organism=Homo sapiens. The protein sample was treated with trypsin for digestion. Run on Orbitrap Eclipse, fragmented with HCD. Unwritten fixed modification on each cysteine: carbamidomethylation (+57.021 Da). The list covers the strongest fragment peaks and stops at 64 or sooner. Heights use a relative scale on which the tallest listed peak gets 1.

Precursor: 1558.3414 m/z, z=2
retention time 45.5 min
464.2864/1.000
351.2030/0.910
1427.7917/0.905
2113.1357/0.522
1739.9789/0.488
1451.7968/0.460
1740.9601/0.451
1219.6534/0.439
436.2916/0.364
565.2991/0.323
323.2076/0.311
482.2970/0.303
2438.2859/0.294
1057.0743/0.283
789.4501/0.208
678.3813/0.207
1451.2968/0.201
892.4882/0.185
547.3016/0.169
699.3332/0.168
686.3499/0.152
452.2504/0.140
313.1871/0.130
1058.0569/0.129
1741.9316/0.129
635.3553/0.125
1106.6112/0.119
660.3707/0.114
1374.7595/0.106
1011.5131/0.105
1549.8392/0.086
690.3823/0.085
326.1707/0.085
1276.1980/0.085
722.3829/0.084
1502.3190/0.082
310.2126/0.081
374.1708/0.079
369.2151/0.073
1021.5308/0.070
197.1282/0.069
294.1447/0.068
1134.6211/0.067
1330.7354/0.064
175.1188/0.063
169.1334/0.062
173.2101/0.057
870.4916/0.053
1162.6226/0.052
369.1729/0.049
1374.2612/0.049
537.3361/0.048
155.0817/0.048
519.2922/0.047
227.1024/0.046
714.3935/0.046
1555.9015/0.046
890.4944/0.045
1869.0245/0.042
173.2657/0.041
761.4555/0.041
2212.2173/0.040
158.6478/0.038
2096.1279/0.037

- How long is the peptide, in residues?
  Number of residues: 29.

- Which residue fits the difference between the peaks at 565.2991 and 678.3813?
  The step is 113.0822; leucine or isoleucine (L/I) has residue mass 113.0841 and matches it.

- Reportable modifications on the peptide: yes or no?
  Yes - acetylation on the N-terminus.

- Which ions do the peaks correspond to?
  175.1188 = y(1) +R | 635.3553 = y(5) | 722.3829 = y(6) +S | 892.4882 = y(8) +GL | 1021.5308 = y(9) +E | 1134.6211 = y(10) +I | 1330.7354 = y(12) +PV | 1427.7917 = y(13) +P | 1555.9015 = y(14) +K | 1739.9789 = y(16) +PS | 870.4916 = y(16)²⁺ | 1869.0245 = y(17) +E | 2113.1357 = y(19) +PF | 1057.0743 = y(19)²⁺ | 2212.2173 = y(20) +V | 1106.6112 = y(20)²⁺ | 2438.2859 = y(22) +PE | 1219.6534 = y(22)²⁺ | 1276.1980 = y(23)²⁺ +I | 1374.2612 = y(25)²⁺ +PV | 1451.2968 = y(27)²⁺ +PG | 369.1729 = b(4) | 565.2991 = b(6) +PV | 678.3813 = b(7) +I | 2096.1279 = y(19)-NH3 | 1162.6226 = y(21)-NH3²⁺ | 294.1447 = b(3)-H2O | 660.3707 = b(7)-H2O | 1549.8392 = prec-NH3²⁺ | 155.0817 = int(PG) | 169.1334 = int(PV-CO) | 197.1282 = int(PV) | 227.1024 = int(PE) | 310.2126 = int(PVI) | 313.1871 = int(PSK) | 323.2076 = int(KPP) | 326.1707 = int(PEV) | 351.2030 = int(PGPV) | 374.1708 = int(PFE) | 464.2864 = int(PGPVI) | 686.3499 = int(PFEPSK) | 699.3332 = int(PEVPFE) | 1374.7595 = y(25)²⁺ isotope | 1451.7968 = y(27)²⁺ isotope

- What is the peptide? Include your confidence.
  [Acetyl]-ATPGPVIPEVPFEPSKPPVIEGLSPTVYR, probability 99%